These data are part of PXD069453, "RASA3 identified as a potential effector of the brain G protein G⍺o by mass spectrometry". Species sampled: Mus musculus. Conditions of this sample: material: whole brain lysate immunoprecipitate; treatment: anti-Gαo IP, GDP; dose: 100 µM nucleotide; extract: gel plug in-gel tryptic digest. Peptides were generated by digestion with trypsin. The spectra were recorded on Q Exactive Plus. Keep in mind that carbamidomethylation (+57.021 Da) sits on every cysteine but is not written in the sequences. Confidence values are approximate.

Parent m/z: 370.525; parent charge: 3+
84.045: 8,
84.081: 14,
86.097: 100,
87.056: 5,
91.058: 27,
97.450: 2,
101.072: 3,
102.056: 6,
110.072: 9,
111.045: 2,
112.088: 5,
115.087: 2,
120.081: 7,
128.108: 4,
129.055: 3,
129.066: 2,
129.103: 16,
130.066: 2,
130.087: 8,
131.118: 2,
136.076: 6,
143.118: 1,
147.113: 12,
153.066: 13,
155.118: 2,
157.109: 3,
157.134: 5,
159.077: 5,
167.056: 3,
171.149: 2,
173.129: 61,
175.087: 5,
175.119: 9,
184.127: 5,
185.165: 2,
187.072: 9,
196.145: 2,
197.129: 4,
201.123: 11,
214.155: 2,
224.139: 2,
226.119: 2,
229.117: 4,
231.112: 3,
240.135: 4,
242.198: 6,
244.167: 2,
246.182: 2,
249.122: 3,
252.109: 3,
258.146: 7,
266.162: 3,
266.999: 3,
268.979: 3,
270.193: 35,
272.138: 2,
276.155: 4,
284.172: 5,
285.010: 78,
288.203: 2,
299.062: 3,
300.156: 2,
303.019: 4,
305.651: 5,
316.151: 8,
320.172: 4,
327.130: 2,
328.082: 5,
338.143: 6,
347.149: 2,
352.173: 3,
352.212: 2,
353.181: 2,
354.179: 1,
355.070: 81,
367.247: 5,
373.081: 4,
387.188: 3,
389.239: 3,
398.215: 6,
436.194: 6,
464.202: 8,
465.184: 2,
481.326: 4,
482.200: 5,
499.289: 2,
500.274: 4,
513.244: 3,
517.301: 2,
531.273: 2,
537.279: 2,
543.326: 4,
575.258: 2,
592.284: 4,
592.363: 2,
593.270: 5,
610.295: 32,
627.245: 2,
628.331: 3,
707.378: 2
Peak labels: 147.113 y1+, 284.172 y2+, 398.215 y3+, 513.244 y4+, 610.295 y5+, 305.651 y5++, 201.123 b2+, 316.151 b3+, 387.188 b4+, 500.274 b5+, 129.103 y1-H2O+, 130.087 y1-NH3+, 266.162 y2-H2O+, 592.284 y5-H2O+, 593.270 y5-NH3+, 173.129 a2+, 300.156 internal-LDA, 327.130 internal-PDN, 84.081 K-NH3 immonium, 86.097 L/I immonium, 87.056 N immonium, 110.072 H immonium
Candidate peptides:
1. SLDAIPDNHK [confident, 99%]
Mods: none | Chemical formula: C47H76N14O17 | Calculated monoisotopic mass: 1108.5513 Da | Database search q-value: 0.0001 | Source protein: F-actin-capping protein subunit beta (Capzb, P47757) | Taxon: Mus musculus | Precursor neutral mass: 1108.553 Da